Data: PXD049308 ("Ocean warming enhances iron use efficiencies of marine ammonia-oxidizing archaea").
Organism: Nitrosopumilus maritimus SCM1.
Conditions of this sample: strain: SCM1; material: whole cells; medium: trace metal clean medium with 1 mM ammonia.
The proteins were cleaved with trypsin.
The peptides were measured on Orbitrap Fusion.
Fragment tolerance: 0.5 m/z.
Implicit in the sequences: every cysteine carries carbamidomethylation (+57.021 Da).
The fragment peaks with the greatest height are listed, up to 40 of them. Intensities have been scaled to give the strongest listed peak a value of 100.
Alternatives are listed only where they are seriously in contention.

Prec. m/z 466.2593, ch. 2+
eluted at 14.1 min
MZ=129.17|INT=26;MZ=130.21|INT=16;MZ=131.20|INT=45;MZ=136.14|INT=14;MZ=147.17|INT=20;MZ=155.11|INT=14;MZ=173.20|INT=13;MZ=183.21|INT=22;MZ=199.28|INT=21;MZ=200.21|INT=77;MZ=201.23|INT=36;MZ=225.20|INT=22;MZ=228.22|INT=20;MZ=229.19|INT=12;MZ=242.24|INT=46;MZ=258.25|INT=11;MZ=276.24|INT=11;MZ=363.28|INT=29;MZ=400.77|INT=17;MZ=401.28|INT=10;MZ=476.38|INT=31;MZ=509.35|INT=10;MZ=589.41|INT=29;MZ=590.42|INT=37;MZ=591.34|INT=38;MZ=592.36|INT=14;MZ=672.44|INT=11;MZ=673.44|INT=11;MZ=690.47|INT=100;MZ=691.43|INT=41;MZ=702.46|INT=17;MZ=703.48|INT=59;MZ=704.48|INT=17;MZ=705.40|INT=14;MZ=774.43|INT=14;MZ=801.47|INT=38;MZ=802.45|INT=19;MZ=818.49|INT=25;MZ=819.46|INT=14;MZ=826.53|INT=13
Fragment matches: y(1) +K = 147.17 | y(2) +E = 276.24 | y(3) +S = 363.28 | y(4) +L = 476.38 | y(5) +D = 591.34 | y(6) +V = 690.47 | y(7) +Q = 818.49 | b(2) +LQ = 242.24 | y(1)-H2O = 129.17 | y(2)-H2O = 258.25 | y(6)-H2O = 672.44 | y(6)-NH3 = 673.44 | y(7)-NH3 = 801.47 | b(2)-NH3 = 225.20 | y(5) 13C = 592.36 | y(6) 13C = 691.43 | y(7)-NH3 13C = 802.45 | y(7) 13C = 819.46
Match: LQVDLSEK
Match confidence: 0.99
PTMs: none
Theoretical neutral mass: 930.5022 Da
Precursor error: +2.0 ppm
Matched intensity: 49%
Protein: DNA topoisomerase 1 (Nmar_1322, A9A2H9)
Residues: 488-495
Organism: Nitrosopumilus maritimus
Precursor neutral mass: 930.504 Da
Order not fixed by the main ion series: none